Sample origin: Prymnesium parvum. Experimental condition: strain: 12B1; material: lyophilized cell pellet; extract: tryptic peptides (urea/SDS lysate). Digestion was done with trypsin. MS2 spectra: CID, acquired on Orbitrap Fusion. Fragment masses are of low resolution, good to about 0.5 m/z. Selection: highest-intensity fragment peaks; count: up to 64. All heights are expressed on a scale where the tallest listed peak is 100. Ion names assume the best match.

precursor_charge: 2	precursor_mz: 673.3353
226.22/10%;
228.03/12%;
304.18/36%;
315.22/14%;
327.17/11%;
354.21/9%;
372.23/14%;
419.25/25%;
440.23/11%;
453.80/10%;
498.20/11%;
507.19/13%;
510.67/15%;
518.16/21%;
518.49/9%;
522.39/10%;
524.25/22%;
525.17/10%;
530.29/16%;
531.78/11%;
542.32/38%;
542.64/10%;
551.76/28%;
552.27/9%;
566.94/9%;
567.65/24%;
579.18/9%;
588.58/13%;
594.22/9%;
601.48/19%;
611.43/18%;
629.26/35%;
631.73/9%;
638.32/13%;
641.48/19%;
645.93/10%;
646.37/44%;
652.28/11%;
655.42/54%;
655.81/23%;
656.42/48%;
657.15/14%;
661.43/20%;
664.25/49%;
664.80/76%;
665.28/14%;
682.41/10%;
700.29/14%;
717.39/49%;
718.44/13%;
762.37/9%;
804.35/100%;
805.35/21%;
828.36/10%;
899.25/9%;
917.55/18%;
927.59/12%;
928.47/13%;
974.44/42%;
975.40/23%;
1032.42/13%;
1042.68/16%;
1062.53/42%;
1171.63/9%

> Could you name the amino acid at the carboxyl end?
R (arginine).

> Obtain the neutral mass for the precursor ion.
The value is 1344.656 Da, the product of (m/z − 1.00728) and 2.

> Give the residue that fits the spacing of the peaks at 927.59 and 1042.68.
The peaks are 115.09 apart, matching aspartate (D) with residue mass 115.03.

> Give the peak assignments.
304.18 = y2 +ER, 419.25 = y3 +D, 518.16 = y4 +V, 646.37 = y5 +Q, 717.39 = y6 +A, 804.35 = y7 +S, 917.55 = y8 +L, 974.44 = y9 +G, 551.76 = y10²⁺ +Q, 372.23 = b4, 542.32 = b6 +GL, 629.26 = b7 +S, 700.29 = b8 +A, 828.36 = b9 +Q, 927.59 = b10 +V, 1042.68 = b11 +D, 1171.63 = b12 +E, 226.22 = b3-H2O, 354.21 = b4-H2O, 524.25 = b6-H2O, 611.43 = b7-H2O, 682.41 = b8-H2O, 664.80 = p-H2O²⁺, 525.17 = b6-H2O isotope, 718.44 = y6 isotope, 805.35 = y7 isotope, 975.40 = y9 isotope

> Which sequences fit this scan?
#1 GSVQGLSAQVDER (prob. 99%)